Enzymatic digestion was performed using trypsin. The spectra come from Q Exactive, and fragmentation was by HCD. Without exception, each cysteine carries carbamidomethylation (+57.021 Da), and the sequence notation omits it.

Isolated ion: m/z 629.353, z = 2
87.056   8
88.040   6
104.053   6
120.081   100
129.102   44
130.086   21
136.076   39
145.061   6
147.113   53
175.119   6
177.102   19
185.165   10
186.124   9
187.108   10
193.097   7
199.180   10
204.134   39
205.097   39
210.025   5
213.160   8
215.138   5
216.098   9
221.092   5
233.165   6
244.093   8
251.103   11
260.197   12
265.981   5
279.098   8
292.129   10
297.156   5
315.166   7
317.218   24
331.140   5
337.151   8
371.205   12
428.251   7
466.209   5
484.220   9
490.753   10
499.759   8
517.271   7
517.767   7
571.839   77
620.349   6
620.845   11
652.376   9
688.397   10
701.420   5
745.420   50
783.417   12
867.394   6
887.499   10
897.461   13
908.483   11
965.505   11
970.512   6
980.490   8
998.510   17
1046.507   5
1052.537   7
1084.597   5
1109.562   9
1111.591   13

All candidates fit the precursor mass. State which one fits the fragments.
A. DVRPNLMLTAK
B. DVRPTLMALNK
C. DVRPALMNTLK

C, that is, DVRPALMNTLK. A count of matched b and y ions gives 5 for A, 5 for B and 11 for C.

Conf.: very high
Peaks accounted for: 87.056: imm. N; 88.040: a1; 104.053: imm. M; 129.102: y1-H2O; 130.086: y1-NH3; 147.113: y1; 187.108: a2; 260.197: y2; 371.205: b3; 490.753: b9-H2O 2+; 499.759: b9 2+; 571.839: y10 2+; 620.349: p-H2O 2+; 620.845: p-NH3 2+; 652.376: b6; 783.417: b7; 887.499: y8; 897.461: b8; 970.512: a9; 980.490: b9-H2O; 998.510: b9; 1111.591: b10